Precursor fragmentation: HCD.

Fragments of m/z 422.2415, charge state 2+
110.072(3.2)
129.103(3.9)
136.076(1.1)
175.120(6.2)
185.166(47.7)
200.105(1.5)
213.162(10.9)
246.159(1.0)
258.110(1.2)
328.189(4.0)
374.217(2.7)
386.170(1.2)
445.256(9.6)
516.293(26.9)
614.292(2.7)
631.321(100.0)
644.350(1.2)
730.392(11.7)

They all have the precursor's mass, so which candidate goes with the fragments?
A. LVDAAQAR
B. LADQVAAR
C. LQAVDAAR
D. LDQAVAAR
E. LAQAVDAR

LVDAAQAR, listed as A. Matched ions (b and y): 9 for A, 3 for B, 3 for C, 3 for D and 3 for E.

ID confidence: 99%
Annotated peaks: 175.120 = y1, 185.166 = a2, 200.105 = int. AQ, 213.162 = b2, 246.159 = y2, 258.110 = int. DAA, 328.189 = b3, 374.217 = y3, 386.170 = int. DAAQ, 445.256 = y4, 516.293 = y5, 614.292 = y6-NH3, 631.321 = y6, 730.392 = y7